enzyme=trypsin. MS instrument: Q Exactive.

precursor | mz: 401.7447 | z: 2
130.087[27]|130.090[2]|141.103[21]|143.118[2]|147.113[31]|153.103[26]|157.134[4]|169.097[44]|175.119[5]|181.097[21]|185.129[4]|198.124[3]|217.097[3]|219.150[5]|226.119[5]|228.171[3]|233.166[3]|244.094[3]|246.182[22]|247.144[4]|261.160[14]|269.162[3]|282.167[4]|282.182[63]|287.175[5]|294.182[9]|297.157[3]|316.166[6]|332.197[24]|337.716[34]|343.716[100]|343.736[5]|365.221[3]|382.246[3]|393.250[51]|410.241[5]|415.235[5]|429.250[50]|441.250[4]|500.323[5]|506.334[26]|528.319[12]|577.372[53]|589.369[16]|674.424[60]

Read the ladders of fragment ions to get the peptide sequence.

From precursor m/z 401.7447 and charge 2+, the neutral mass comes to 801.475 Da.

Start at 19.018 (water plus a proton) and follow the y series from the C-terminus:
y1 147.113: +128.095 = K
y2 246.182: +99.069 = V
y3 393.250: +147.068 = F
y4 506.334: +113.084 = L/I
y5 577.372: +71.038 = A
y6 674.424: +97.052 = P
Remaining mass between the last y ion and MH+: 128.06 = A with the terminal +57.02

b-ion series, N-terminus onward, starting at 1.007 (a proton):
b2 226.119: +225.112 = a gap that fits P + Q (order open)
b3 297.157: +71.038 = A
b4 410.241: +113.084 = L/I
What remains between the final b ion and the whole peptide (MH+, less water)? 374.23 = a gap (residues unknown)

The spectrum matches [+57.0215]-APAIFVK, whose calculated mass is 801.475 Da. The steps do not tell L from I, so the letters chosen there are not shown by the ladders.

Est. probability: 85%
Identified fragments: internal PAI 282.182, y6+ 674.424, y5+ 577.372, y3+ 393.250, internal PAIF 429.250, internal PA 169.097, y6++ 337.716, y1+ 147.113, y1-NH3+ 130.087, y4+ 506.334, internal AIF 332.197, y2+ 246.182, internal PA-CO 141.103, internal IF 261.160, internal PAIFV 528.319, b4+ 410.241, b2+ 226.119, internal FV-CO 219.150, internal AI 185.129, internal FV 247.144, internal AI-CO 157.134, b3+ 297.157, a4+ 382.246, a3+ 269.162, y2-H2O+ 228.171, internal IF-CO 233.166, a2+ 198.124